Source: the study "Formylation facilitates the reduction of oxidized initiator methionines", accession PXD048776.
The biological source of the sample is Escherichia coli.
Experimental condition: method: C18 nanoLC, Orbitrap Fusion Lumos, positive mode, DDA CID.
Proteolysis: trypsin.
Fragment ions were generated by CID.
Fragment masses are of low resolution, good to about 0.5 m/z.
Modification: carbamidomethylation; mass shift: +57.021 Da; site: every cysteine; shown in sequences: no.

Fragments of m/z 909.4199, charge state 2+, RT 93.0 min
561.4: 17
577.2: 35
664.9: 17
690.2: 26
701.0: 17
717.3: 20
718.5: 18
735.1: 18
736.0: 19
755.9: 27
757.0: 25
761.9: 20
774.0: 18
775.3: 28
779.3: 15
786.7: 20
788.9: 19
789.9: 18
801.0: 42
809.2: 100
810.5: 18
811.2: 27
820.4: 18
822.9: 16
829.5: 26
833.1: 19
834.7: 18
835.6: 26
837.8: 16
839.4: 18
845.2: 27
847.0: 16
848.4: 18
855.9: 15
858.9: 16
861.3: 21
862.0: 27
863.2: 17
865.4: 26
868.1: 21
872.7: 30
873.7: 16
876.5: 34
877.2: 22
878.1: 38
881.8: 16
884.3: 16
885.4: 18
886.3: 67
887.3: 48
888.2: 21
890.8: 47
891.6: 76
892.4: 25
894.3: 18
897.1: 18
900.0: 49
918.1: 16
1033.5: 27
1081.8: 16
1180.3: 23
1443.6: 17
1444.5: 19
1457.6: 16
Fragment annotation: 577.2 -> y4, 690.2 -> y5, 809.2 -> y12^2, 858.9 -> y13^2, 886.3 -> y7, 887.3 -> y7+i, 900.0 -> prec-H2O^2, 1033.5 -> y8, 1180.3 -> y9, 1457.6 -> y11
Candidate: TVCYNFM(+15.99)PVLDWTR
Confidence: 99%
Chemical formula: C82H120N20O23S2 | Theoretical neutral mass: 1816.8277 Da | Matched intensity: 25% | Taxon: Escherichia coli